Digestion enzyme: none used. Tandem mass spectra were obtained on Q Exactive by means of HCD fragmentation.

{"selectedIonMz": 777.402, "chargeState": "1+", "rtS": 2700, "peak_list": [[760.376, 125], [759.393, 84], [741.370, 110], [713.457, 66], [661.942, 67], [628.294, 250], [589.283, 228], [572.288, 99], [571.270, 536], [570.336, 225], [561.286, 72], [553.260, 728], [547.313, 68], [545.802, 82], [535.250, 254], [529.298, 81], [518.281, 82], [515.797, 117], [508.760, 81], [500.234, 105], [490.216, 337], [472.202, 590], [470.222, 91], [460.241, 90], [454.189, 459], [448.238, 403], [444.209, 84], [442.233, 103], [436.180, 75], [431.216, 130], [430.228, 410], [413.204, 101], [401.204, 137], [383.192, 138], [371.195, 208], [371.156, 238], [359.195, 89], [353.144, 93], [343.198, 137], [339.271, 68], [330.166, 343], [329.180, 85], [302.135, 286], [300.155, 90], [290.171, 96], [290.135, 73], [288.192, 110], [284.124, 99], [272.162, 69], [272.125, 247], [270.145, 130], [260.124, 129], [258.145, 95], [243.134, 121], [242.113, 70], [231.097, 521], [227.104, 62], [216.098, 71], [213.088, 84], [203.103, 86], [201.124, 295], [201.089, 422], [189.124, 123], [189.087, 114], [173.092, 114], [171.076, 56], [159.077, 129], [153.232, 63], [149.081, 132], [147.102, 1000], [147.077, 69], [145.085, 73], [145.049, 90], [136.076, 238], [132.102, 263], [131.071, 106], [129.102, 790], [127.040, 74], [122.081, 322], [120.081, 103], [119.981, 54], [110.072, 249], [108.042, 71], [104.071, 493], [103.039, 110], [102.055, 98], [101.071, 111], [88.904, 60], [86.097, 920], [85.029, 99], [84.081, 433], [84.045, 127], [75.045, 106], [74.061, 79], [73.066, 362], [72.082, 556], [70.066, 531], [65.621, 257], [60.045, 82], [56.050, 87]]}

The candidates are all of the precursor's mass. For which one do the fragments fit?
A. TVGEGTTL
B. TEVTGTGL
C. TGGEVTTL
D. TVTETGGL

Final answer: B, TEVTGTGL.

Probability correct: 0.99
Fragment assignments: imm L/I at 86.097 | imm V at 72.082 | b6-H2O at 571.270 | b2 at 231.097 | y5-H2O at 430.228 | y5 at 448.238 | b3 at 330.166 | y1 at 132.102 | b7-H2O at 628.294 | b6 at 589.283 | b4 at 431.216 | int(TGT) at 260.124 | imm E-H2O at 84.045 | prec-NH3 at 760.376 | y2 at 189.124 | b4-H2O at 413.204 | imm E at 102.055 | y3 at 290.171 | int(VTG) at 258.145 | b5-H2O at 470.222 | int(VTGT) at 359.195 | a2 at 203.103 | y4-H2O at 329.180 | prec-H2O at 759.393 | y6-H2O at 529.298 | a1 at 74.061 | a6 at 561.286 | int(GTG) at 216.098 | int(TGT-H2O) at 242.113 | y3-H2O at 272.162 | y6 at 547.313